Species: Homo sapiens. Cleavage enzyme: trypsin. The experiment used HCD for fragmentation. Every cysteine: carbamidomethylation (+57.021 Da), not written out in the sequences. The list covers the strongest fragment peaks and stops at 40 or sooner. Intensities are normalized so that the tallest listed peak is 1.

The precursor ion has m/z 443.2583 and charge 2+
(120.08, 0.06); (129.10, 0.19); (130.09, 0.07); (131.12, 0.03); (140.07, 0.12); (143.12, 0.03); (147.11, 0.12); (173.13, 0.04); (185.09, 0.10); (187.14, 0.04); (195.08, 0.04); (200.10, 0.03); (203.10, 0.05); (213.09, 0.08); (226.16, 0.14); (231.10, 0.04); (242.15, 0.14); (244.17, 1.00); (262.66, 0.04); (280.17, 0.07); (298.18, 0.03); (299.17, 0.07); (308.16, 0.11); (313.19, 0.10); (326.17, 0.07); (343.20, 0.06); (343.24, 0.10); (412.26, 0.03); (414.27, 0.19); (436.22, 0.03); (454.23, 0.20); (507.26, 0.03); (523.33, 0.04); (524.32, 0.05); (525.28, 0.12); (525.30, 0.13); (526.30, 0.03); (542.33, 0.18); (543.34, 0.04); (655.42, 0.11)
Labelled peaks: y(1)-H2O 129.10, y(1)-NH3 130.09, y(1) 147.11, internal QA 200.10, a(2) 203.10, b(2)-H2O 213.09, y(2)-H2O 226.16, b(2) 231.10, internal LQ 242.15, y(2) 244.17, internal QAV 299.17, internal LQA 313.19, b(3)-H2O 326.17, internal TLQ 343.20, y(3) 343.24, internal LQAV 412.26, y(4) 414.27, b(4)-H2O 454.23, y(5)-NH3 525.30, y(5) 542.33, y(6) 655.42
First choice: ETLQAVPK
Probability correct: 99%
Lower-ranked matches: none close
Mods: none
Monoisotopic mass: 884.4967 Da
Precursor error: +6.0 ppm
Source protein: DNA-directed RNA polymerase, mitochondrial (POLRMT, O00411)
Location: 1206-1213
Protein's organism: Homo sapiens
Neutral mass: 884.502 Da
Order taken from the database: E1-T2